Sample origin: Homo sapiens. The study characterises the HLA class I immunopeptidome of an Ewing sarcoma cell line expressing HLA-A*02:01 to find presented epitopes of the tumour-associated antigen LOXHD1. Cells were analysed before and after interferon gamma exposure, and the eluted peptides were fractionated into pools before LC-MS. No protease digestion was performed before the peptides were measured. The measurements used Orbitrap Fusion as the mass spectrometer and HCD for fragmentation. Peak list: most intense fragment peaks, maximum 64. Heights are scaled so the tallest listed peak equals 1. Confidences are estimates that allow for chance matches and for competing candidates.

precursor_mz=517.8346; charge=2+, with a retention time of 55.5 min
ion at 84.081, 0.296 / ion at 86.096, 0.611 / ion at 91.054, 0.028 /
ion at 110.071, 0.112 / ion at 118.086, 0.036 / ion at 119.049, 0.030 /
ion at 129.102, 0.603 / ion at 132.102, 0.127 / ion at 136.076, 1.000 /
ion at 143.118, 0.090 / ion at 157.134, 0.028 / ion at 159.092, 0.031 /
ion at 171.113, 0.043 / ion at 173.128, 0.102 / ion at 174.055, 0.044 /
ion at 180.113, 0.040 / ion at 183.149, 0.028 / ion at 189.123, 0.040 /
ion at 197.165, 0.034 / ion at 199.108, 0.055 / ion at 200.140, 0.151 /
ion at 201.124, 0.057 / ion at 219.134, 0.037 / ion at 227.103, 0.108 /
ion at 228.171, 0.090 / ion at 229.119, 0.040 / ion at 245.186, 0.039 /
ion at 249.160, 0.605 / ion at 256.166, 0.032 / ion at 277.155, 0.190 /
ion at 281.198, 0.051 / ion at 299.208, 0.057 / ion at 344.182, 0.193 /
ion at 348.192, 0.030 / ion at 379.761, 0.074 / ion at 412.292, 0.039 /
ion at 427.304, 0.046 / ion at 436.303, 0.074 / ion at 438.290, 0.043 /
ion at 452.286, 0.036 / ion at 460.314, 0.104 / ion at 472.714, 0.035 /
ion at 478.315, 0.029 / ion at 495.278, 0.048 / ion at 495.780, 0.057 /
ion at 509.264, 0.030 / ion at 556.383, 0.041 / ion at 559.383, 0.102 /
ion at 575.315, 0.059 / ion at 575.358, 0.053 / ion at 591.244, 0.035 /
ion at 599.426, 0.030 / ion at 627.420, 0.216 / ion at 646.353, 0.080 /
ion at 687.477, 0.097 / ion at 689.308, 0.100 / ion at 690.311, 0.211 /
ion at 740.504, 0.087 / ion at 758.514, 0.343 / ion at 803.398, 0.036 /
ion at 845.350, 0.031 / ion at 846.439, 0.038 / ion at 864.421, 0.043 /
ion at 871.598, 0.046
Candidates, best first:
1. YLAKVKSLL (0.99)
Precursor mass error: +1.0 ppm
Bond coverage: 7 of 8
From protein: DNA (cytosine-5)-methyltransferase 1 (DNMT1, P26358)
Neutral mass: 1033.655 Da
Residues the ladder does not order: K6-S7
Explained peaks:
ion at 84.081, 0.296 = imm. K-NH3 / ion at 86.096, 0.611 = imm. L/I / ion at 91.054, 0.028 = unassigned /
ion at 110.071, 0.112 = unassigned / ion at 118.086, 0.036 = unassigned / ion at 119.049, 0.030 = unassigned /
ion at 129.102, 0.603 = unassigned / ion at 132.102, 0.127 = y1 / ion at 136.076, 1.000 = imm. Y /
ion at 143.118, 0.090 = unassigned / ion at 157.134, 0.028 = unassigned / ion at 159.092, 0.031 = unassigned /
ion at 171.113, 0.043 = unassigned / ion at 173.128, 0.102 = int SL-CO / ion at 174.055, 0.044 = unassigned /
ion at 180.113, 0.040 = unassigned / ion at 183.149, 0.028 = unassigned / ion at 189.123, 0.040 = unassigned /
ion at 197.165, 0.034 = unassigned / ion at 199.108, 0.055 = unassigned / ion at 200.140, 0.151 = int AK /
ion at 201.124, 0.057 = int SL / ion at 219.134, 0.037 = unassigned / ion at 227.103, 0.108 = unassigned /
ion at 228.171, 0.090 = int KV / ion at 229.119, 0.040 = unassigned / ion at 245.186, 0.039 = y2 /
ion at 249.160, 0.605 = a2 / ion at 256.166, 0.032 = unassigned / ion at 277.155, 0.190 = b2 /
ion at 281.198, 0.051 = unassigned / ion at 299.208, 0.057 = int AKV / ion at 344.182, 0.193 = unassigned /
ion at 348.192, 0.030 = b3 / ion at 379.761, 0.074 = y7 2+ / ion at 412.292, 0.039 = int LAKV /
ion at 427.304, 0.046 = int AKVK / ion at 436.303, 0.074 = y8 2+ / ion at 438.290, 0.043 = unassigned /
ion at 452.286, 0.036 = b8 2+ / ion at 460.314, 0.104 = y4 / ion at 472.714, 0.035 = unassigned /
ion at 478.315, 0.029 = unassigned / ion at 495.278, 0.048 = unassigned / ion at 495.780, 0.057 = unassigned /
ion at 509.264, 0.030 = unassigned / ion at 556.383, 0.041 = unassigned / ion at 559.383, 0.102 = y5 /
ion at 575.315, 0.059 = unassigned / ion at 575.358, 0.053 = b5 / ion at 591.244, 0.035 = unassigned /
ion at 599.426, 0.030 = unassigned / ion at 627.420, 0.216 = unassigned / ion at 646.353, 0.080 = unassigned /
ion at 687.477, 0.097 = y6 / ion at 689.308, 0.100 = unassigned / ion at 690.311, 0.211 = unassigned /
ion at 740.504, 0.087 = y7-H2O / ion at 758.514, 0.343 = y7 / ion at 803.398, 0.036 = unassigned /
ion at 845.350, 0.031 = unassigned / ion at 846.439, 0.038 = unassigned / ion at 864.421, 0.043 = unassigned /
ion at 871.598, 0.046 = y8